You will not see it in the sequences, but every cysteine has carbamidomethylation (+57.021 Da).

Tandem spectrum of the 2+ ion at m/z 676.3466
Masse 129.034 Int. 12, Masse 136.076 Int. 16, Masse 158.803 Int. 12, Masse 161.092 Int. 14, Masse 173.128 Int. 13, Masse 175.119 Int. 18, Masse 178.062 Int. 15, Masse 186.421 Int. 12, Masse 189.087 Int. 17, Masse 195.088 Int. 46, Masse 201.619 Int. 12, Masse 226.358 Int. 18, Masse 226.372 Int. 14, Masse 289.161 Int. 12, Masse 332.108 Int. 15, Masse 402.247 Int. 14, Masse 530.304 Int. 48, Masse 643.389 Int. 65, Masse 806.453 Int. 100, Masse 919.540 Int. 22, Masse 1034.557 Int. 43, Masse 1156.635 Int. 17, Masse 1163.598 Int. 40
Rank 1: TSEDLYLQLNR
ID confidence: 99%
Other candidates: none in contention
Modifications: none
Molecular formula: C58H94N16O21
Monoisotopic mass: 1350.6779 Da
Precursor error: +0.5 ppm
Share of listed intensity explained: 71%
Bonds covered: 9 of 10
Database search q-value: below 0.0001
Source protein: Motile sperm domain-containing protein 2 (Mospd2, Q9CWP6)
Location: 466-476
Neutral mass: 1350.679 Da
Residues whose order the peaks leave open: T1-S2
Annotation: 136.076 is immonium Y; 161.092 is a2; 175.119 is y1; 189.087 is b2; 289.161 is y2; 332.108 is internal SED; 402.247 is y3; 530.304 is y4; 643.389 is y5; 806.453 is y6; 919.540 is y7; 1034.557 is y8; 1163.598 is y9

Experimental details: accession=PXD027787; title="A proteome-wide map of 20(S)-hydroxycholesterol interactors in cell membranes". The biological material was derived from Mus musculus. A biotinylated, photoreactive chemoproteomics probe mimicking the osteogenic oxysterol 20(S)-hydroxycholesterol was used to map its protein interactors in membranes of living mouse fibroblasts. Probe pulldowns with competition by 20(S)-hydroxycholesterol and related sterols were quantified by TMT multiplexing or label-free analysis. Recorded for this sample: strain: NIH3T3; material: cell lysate; extract: biotinylated 20(S)-hydroxycholesterol probe pulldown. The protease here was trypsin. The fragments were produced by HCD.